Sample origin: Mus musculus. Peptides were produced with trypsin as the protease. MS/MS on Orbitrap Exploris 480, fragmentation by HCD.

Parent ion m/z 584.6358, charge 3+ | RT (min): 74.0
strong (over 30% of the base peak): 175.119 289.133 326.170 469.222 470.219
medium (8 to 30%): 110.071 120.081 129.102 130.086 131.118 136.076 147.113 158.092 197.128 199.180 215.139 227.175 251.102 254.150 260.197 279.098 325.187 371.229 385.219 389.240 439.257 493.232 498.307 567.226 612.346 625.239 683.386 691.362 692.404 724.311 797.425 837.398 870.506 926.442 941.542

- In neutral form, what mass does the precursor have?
  Using (m/z − 1.00728) × 3, the mass is 1750.886 Da.

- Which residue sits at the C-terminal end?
  K (lysine).

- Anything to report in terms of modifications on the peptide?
  No modifications to list.

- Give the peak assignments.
  y1 +K at 147.113, y2 +L at 260.197, y6 at 691.362, b3 +RLD at 385.219, b4 +I at 498.307, b5 +N at 612.346, b6 +A at 683.386, b7 +N at 797.425, y1-H2O at 129.102, y1-NH3 at 130.086, y7-NH3 at 837.398, imm Y at 136.076

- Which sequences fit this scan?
  RLDINANTYTSQDLK
Probability: 99%
Other possibilities: none

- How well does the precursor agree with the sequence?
  Calculated m/z: 584.6356; error: +0.3 ppm.

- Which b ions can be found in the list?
  b3, b4, b5, b6 and b7.

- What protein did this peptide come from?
  Nucleotide exchange factor SIL1 (Sil1, Q9EPK6), residues 122 to 136.

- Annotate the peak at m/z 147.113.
  The peak at m/z 147.113 belongs to y1, i.e. the last residue (K), charge 1+.